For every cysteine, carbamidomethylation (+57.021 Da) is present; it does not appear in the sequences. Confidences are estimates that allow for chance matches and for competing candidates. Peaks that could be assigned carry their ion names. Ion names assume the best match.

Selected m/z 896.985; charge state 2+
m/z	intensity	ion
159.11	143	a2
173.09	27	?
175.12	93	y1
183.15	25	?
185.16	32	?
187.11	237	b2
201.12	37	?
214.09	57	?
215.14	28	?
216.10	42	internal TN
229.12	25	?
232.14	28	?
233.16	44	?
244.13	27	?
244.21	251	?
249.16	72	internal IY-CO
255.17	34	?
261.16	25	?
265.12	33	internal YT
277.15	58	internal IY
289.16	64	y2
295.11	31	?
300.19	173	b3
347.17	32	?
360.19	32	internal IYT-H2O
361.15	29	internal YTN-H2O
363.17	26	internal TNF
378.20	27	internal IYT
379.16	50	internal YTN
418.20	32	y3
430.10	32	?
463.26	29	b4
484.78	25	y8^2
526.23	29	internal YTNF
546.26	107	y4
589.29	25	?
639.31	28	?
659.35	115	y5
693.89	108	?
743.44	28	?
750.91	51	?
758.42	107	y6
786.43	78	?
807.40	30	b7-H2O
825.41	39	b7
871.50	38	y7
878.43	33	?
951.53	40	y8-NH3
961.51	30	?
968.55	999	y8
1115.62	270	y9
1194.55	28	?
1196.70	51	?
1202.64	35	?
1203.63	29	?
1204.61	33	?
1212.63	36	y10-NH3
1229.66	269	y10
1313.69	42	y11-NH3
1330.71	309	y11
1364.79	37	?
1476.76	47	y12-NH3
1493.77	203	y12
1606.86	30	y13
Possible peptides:
* SVIYTNFPIVIQENR: confident
Explained intensity: 74%; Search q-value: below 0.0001; Protein: Long chain 3-ketoacyl-CoA thiolase (EHI_074170, C4M306); Residues: 103-117; Species: Entamoeba histolytica; Observed mass: 1791.955 Da

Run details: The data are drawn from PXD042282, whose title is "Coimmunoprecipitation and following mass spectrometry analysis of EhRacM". Species of origin: Entamoeba histolytica HM-1:IMSS. The sample: strain: HM-1:IMSS; material: trophozoites; genotype: empty vector (pEhEx-HA mock); treatment: DSP crosslinking; medium: BIS medium; extract: anti-HA co-immunoprecipitation eluate. Protease used: trypsin. Measured on Orbitrap Fusion Lumos.